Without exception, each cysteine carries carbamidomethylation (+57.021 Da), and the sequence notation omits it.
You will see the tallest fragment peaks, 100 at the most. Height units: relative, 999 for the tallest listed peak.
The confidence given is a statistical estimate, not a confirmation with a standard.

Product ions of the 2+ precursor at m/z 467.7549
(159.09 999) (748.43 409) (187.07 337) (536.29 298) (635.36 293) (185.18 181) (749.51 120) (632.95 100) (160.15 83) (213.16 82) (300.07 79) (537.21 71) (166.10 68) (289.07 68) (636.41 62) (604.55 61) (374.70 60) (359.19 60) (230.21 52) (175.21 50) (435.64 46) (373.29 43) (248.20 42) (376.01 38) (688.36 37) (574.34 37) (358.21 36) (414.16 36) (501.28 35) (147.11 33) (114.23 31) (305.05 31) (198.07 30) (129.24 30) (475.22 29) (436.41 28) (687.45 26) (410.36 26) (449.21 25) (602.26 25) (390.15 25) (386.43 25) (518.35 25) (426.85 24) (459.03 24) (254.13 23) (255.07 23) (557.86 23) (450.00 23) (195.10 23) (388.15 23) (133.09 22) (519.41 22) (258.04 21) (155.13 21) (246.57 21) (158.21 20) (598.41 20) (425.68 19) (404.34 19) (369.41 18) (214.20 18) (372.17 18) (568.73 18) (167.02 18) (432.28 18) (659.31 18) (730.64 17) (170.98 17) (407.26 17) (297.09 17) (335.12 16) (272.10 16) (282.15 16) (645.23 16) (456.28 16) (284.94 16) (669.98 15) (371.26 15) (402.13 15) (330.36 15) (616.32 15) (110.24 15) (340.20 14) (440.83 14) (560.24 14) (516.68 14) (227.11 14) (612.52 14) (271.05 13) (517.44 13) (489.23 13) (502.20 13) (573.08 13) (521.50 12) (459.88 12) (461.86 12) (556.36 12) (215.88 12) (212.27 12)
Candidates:
1. SVLVCQTK - 0.99
PTMs: only the fixed ones
Chemical formula: C39H71N11O13S
Monoisotopic mass: 933.4954 Da
Protein match: DNA-directed RNA polymerase subunit beta' (rpoC, A9W8N9)
Species: Methylorubrum extorquens
Precursor neutral mass: 933.495 Da
Residues whose order the peaks leave open: S1-V2, C5-Q6
Peaks accounted for:
147.11	y1
248.20	y2
536.29	y4
635.36	y5
748.43	y6
187.07	b2
687.45	b6
230.21	y2-18
358.21	y3-18
359.19	y3-17
518.35	y4-18
159.09	a2
537.21	y4 M+1
636.41	y5 M+1
749.51	y6 M+1

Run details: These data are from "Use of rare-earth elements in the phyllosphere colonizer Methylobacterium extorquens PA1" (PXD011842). The sample was prepared from Methylorubrum extorquens PA1. Conditions of this sample: strain: PA1; material: bacterial cells. Digested with trypsin. The measurements used Orbitrap Fusion as the mass spectrometer and HCD for fragmentation. The fragment scans are low resolution (about ±0.5 m/z).